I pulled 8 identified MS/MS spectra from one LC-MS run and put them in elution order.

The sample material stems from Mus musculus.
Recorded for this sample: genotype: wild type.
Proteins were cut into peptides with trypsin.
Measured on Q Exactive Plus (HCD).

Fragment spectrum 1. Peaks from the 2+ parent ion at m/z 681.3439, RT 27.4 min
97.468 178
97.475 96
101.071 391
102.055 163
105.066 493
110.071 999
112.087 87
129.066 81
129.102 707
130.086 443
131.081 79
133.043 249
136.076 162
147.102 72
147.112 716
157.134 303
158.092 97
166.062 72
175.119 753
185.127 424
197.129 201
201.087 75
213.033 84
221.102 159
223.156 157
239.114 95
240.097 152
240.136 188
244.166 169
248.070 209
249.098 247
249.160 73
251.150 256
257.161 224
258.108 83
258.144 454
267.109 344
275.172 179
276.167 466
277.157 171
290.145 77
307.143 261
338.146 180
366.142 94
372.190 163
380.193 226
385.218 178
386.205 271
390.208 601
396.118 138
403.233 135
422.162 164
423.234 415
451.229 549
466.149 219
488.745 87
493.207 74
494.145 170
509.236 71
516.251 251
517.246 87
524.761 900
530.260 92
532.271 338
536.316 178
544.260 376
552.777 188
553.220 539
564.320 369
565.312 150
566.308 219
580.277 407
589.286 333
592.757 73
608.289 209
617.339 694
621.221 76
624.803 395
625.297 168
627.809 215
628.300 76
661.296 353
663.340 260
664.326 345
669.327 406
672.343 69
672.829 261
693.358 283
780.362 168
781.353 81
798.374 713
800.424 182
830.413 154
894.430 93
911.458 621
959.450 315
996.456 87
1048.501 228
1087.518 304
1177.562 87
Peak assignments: y1+ = 147.112 | y2+ = 275.172 | y3+ = 403.233 | y4+ = 532.271 | y5+ = 669.327 | y6+ = 798.374 | y7+ = 911.458 | y8+ = 1048.501 | y8++ = 524.761 | y9+ = 1177.562 | y9++ = 589.286 | y10++ = 624.803 | b2+ = 185.127 | b4+ = 451.229 | b5+ = 564.320 | b6+ = 693.358 | b7+ = 830.413 | b8+ = 959.450 | b9+ = 1087.518 | b9++ = 544.260 | b10++ = 608.289 | y1-H2O+ = 129.102 | y1-NH3+ = 130.086 | y2-H2O+ = 257.161 | y2-NH3+ = 258.144 | y3-H2O+ = 385.218 | y3-NH3+ = 386.205 | y6-H2O+ = 780.362 | y6-NH3+ = 781.353 | y7-NH3+ = 894.430 | y8-NH3++ = 516.251 | y9-H2O++ = 580.277 | a2+ = 157.134 | a4+ = 423.234 | a5+ = 536.316 | precursor-H2O++ = 672.343 | precursor-NH3++ = 672.829 | internal AE = 201.087 | internal HI-CO = 223.156 | internal EH-CO = 239.114 | internal EQ-H2O = 240.097 | internal EH-H2O = 249.098 | internal HI = 251.150 | internal EQ = 258.108 | internal EH = 267.109 | internal AEH = 338.146 | internal EHI = 380.193 | internal EHIE = 509.236 | imm Q = 101.071 | imm E = 102.055 | imm H = 110.071
Leading candidate: LAEHIEHEQQK
Estimated confidence: very strong
Mods: none
Bonds covered: 10 of 10
Protein: Neurofibromin (Nf1, Q04690)
Location: 1717-1727
Organism: Mus musculus

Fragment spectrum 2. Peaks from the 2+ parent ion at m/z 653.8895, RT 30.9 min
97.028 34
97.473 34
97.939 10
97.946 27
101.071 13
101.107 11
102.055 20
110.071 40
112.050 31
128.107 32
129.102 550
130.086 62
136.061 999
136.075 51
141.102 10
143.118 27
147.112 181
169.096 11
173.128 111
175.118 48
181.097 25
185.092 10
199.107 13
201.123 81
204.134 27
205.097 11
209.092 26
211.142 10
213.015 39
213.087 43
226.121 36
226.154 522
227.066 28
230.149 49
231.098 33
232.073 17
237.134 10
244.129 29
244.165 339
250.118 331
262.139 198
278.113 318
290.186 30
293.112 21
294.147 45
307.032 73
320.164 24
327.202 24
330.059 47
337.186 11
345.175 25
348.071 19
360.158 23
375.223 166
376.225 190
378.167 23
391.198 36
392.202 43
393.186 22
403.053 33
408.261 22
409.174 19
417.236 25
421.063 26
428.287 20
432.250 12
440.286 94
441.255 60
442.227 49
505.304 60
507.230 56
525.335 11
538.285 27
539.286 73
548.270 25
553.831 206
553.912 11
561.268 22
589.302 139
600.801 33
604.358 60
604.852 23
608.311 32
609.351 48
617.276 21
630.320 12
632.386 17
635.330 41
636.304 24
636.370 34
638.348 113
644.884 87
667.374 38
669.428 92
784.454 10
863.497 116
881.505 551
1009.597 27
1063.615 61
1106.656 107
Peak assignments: y1+ = 147.112 | y2+ = 244.165 | y4+ = 440.286 | y6+ = 669.428 | y7+ = 784.454 | y8+ = 881.505 | y8++ = 441.255 | y9+ = 1009.597 | y9++ = 505.304 | y10+ = 1106.656 | y10++ = 553.831 | y11++ = 604.358 | b2+ = 201.123 | b6+ = 638.348 | b10+ = 1063.615 | y1-H2O+ = 129.102 | y1-NH3+ = 130.086 | y2-H2O+ = 226.154 | y8-H2O+ = 863.497 | y8-H2O++ = 432.250 | b4-H2O+ = 408.261 | a2+ = 173.128 | precursor-H2O++ = 644.884 | internal TPK = 327.202 | internal DTK = 345.175 | internal KPDT = 442.227 | internal PKPDTK = 667.374 | imm K = 101.107
Leading candidate: VTPKPDTKPVPK
Estimated confidence: very strong
Mods: none
Bonds covered: 9 of 11
Protein: Protein piccolo (Pclo, Q9QYX7)
Location: 800-811
Organism: Mus musculus

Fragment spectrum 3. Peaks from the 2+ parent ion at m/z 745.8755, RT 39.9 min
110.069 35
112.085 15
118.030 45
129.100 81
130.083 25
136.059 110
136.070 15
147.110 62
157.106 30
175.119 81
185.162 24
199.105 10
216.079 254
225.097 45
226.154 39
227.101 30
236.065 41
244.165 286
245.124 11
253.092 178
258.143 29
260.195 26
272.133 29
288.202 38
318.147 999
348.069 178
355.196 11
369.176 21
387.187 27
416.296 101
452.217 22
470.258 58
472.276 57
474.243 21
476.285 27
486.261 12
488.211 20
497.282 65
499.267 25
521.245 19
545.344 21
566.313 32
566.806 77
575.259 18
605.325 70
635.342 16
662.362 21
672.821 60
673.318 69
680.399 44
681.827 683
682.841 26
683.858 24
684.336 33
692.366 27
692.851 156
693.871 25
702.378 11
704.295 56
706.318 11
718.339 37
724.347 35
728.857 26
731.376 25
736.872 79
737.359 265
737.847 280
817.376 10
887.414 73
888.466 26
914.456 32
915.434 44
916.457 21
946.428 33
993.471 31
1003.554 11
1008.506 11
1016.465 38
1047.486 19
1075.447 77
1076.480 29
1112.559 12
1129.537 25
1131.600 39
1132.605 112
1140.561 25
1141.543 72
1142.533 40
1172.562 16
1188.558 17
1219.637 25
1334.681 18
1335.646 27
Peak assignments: y1+ = 147.110 | y3+ = 416.296 | y4+ = 545.344 | y8+ = 1003.554 | y9+ = 1132.605 | y9++ = 566.806 | y10+ = 1219.637 | b2+ = 272.133 | b4+ = 488.211 | b7+ = 817.376 | b8+ = 946.428 | b9+ = 1075.447 | b10+ = 1188.558 | b11++ = 672.821 | precursor-H2O++ = 736.872 | precursor-NH3++ = 737.359 | b11++ iso1 = 673.318
Leading candidate: RDSETEVEELRK
Estimated confidence: very strong
Mods: none
Bonds covered: 8 of 11
Protein: Oxidation resistance protein 1 (Oxr1, Q4KMM3)
Location: 486-497
Organism: Mus musculus

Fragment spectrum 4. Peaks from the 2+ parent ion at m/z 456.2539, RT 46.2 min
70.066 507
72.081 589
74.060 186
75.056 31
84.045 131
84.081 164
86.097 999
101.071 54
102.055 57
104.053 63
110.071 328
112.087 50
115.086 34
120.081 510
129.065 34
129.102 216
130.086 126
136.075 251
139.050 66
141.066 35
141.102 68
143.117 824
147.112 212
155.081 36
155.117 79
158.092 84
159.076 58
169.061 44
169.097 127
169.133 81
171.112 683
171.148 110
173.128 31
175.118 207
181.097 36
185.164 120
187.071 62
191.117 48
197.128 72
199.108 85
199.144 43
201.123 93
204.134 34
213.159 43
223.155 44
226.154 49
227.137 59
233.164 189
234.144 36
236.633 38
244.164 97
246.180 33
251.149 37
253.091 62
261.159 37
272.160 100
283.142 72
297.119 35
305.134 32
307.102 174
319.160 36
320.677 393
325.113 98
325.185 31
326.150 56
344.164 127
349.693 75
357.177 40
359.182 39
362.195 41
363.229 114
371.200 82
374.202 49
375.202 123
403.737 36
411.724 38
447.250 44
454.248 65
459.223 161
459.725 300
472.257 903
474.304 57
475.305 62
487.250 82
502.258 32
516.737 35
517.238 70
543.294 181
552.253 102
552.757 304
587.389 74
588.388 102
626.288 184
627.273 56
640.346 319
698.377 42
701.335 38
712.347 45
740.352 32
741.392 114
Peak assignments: y1+ = 147.112 | y3+ = 375.202 | y4+ = 472.257 | y4++ = 236.633 | y5+ = 543.294 | y6+ = 640.346 | y6++ = 320.677 | y7+ = 741.392 | y7++ = 371.200 | b2+ = 171.112 | b3+ = 272.160 | y1-H2O+ = 129.102 | y1-NH3+ = 130.086 | y4-H2O+ = 454.248 | y7-H2O++ = 362.195 | y8-H2O++ = 411.724 | a2+ = 143.117 | a3+ = 244.164 | precursor-H2O++ = 447.250 | internal PA-CO = 141.102 | internal PA = 169.097 | internal VT-CO = 173.128 | internal TP-H2O = 181.097 | internal TP = 199.108 | internal VT = 201.123 | internal PPM = 326.150 | imm P = 70.066 | imm V = 72.081 | imm T = 74.060 | imm K-NH3 = 84.081 | imm M = 104.053
Leading candidate: AVTPAPPMK
Estimated confidence: very strong
Mods: none
Bonds covered: 6 of 8
Protein: NADH dehydrogenase [ubiquinone] 1 alpha subcomplex subunit 7 (Ndufa7, Q9Z1P6)
Location: 94-102
Organism: Mus musculus

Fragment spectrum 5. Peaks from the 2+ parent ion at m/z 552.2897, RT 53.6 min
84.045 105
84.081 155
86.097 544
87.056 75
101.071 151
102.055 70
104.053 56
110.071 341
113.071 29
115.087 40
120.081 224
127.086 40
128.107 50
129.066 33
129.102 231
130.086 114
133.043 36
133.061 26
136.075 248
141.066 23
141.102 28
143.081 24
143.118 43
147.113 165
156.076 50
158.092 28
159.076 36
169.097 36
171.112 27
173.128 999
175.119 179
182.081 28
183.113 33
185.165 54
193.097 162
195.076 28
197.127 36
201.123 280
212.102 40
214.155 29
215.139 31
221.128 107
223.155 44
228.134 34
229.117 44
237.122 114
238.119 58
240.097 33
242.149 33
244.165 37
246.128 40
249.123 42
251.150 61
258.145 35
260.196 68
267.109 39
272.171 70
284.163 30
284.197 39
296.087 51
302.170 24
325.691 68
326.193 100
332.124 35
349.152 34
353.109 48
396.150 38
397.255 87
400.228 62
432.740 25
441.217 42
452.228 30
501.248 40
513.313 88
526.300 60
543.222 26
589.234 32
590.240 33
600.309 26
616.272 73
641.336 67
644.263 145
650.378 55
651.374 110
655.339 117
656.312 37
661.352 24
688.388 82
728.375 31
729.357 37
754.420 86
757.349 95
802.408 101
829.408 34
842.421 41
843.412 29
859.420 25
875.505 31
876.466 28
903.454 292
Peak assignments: y1+ = 147.113 | y2+ = 260.196 | y3+ = 397.255 | y4+ = 526.300 | y5+ = 655.339 | y6+ = 802.408 | y7+ = 903.454 | y7++ = 452.228 | b2+ = 201.123 | b3+ = 302.170 | y1-H2O+ = 129.102 | y1-NH3+ = 130.086 | b2-H2O+ = 183.113 | b3-H2O+ = 284.163 | a2+ = 173.128 | internal TF-CO = 221.128 | internal HI-CO = 223.155 | internal TF = 249.123 | internal HI = 251.150 | internal EH = 267.109 | internal EEH = 396.150 | internal FEEH = 543.222 | imm E-H2O = 84.045 | imm K-NH3 = 84.081 | imm L/I = 86.097 | imm E = 102.055 | imm H = 110.071 | imm F = 120.081
Leading candidate: TVTFEEHIK
Estimated confidence: very strong
Mods: none
Bonds covered: 7 of 8
Protein: Inositol 1,4,5-trisphosphate-gated calcium channel ITPR1 (Itpr1, P11881)
Location: 2624-2632
Organism: Mus musculus

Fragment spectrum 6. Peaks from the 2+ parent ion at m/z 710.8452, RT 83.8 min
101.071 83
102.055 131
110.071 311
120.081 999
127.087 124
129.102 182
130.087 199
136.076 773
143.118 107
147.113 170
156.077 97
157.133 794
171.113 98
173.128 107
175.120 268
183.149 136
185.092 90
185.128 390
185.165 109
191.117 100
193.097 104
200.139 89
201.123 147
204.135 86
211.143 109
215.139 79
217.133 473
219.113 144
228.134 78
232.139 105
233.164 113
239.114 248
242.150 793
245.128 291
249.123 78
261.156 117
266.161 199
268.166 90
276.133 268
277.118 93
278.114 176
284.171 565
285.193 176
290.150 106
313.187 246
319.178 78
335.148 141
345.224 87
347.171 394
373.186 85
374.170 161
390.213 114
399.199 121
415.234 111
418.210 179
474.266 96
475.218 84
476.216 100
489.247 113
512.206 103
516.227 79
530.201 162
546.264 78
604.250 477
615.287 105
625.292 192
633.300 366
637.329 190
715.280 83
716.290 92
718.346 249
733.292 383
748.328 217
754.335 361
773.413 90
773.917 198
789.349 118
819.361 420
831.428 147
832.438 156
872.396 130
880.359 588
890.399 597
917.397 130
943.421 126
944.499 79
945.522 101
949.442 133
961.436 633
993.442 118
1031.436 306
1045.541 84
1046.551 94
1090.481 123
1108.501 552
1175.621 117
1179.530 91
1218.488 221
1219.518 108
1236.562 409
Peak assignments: y1+ = 147.113 | y2+ = 284.171 | y3+ = 399.199 | y4+ = 546.264 | y5+ = 633.300 | y6+ = 748.328 | y7+ = 819.361 | y8+ = 890.399 | y9+ = 961.436 | y10+ = 1108.501 | y11+ = 1179.530 | y12+ = 1236.562 | b2+ = 185.128 | b3+ = 242.150 | b4+ = 313.187 | y1-H2O+ = 129.102 | y1-NH3+ = 130.087 | y2-H2O+ = 266.161 | y5-H2O+ = 615.287 | y8-H2O+ = 872.396 | y9-H2O+ = 943.421 | a2+ = 157.133 | a4+ = 285.193 | internal IG-CO = 143.118 | internal IG = 171.113 | internal AF-CO = 191.117 | internal AF = 219.113 | internal GAF = 276.133 | internal AFA = 290.150 | internal GAFA = 347.171 | imm H = 110.071 | imm F = 120.081
Leading candidate: AIGAFAAADSFDHK
Estimated confidence: very strong
Mods: none
Bonds covered: 12 of 13
Protein: Parvalbumin alpha (Pvalb, P32848)
Location: 15-28
Organism: Mus musculus

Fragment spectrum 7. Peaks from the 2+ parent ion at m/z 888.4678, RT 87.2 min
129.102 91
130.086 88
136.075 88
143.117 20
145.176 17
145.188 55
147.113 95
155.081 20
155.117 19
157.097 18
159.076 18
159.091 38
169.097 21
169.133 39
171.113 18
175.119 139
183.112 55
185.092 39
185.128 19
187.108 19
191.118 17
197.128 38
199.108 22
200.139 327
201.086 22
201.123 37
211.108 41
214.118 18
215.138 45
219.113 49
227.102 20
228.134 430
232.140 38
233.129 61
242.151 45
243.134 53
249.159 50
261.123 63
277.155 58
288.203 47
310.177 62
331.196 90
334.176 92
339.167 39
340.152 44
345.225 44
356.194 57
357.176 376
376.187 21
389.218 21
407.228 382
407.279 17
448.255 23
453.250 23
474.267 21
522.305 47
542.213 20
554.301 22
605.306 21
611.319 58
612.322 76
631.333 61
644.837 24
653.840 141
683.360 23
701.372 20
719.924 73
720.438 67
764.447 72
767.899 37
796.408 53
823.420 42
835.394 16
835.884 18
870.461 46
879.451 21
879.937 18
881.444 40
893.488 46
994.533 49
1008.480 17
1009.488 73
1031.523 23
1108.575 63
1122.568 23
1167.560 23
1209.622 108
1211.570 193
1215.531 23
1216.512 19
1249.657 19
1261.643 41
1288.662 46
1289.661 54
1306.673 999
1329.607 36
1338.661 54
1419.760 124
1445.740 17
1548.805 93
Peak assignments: y1+ = 147.113 | y3+ = 331.196 | y8+ = 881.444 | y9+ = 1009.488 | y10+ = 1122.568 | y11+ = 1209.622 | y11++ = 605.306 | y12+ = 1338.661 | y14++ = 767.899 | y15++ = 796.408 | b2+ = 185.128 | b3+ = 242.151 | b14+ = 1445.740 | y1-H2O+ = 129.102 | y1-NH3+ = 130.086 | precursor-H2O++ = 879.451
Leading candidate: ALGPVESLQGHLQDPSK
Estimated confidence: strong
Mods: none
Bonds covered: 9 of 16
Protein: Lethal(2) giant larvae protein homolog 1 (Llgl1, Q80Y17)
Location: 193-209
Organism: Mus musculus

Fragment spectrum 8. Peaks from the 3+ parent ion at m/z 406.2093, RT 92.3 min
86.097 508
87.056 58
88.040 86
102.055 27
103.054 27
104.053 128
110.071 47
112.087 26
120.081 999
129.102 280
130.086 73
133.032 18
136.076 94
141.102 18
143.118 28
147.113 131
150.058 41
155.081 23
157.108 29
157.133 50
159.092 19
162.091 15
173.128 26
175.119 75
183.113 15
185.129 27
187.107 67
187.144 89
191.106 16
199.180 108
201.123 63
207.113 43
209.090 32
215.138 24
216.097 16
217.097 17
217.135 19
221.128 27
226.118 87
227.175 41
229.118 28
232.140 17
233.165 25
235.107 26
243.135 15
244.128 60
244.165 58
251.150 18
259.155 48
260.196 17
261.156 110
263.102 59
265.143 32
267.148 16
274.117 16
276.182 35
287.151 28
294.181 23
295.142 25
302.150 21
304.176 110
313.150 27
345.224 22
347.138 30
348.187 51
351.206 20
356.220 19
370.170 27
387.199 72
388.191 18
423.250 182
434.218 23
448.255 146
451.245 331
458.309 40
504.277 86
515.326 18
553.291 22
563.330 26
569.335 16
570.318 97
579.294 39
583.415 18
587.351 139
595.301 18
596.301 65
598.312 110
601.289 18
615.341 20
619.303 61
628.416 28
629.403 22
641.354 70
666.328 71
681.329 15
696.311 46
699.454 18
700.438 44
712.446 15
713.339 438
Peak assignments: y1+ = 147.113 | y2+ = 261.156 | y3+ = 348.187 | y5+ = 504.277 | y6+ = 619.303 | b2+ = 304.176 | b3+ = 451.245 | b4+ = 598.312 | b5+ = 713.339 | y1-H2O+ = 129.102 | y1-NH3+ = 130.086 | y2-NH3+ = 244.128 | y4-H2O+ = 387.199 | y6-H2O+ = 601.289 | b2-NH3+ = 287.151 | b3-NH3+ = 434.218 | b5-NH3+ = 696.311 | a2+ = 276.182 | a3+ = 423.250 | a4+ = 570.318 | internal FD-CO = 235.107 | internal FD = 263.102 | internal FF-CO = 267.148 | internal FF = 295.142 | imm N = 87.056 | imm D = 88.040 | imm R-NH3 = 112.087 | imm F = 120.081
Leading candidate: RFFFDVGSNK
Estimated confidence: very strong
Mods: none
Bonds covered: 7 of 9
Protein: Transcriptional activator protein Pur-alpha (Pura, P42669)
Location: 229-238
Organism: Mus musculus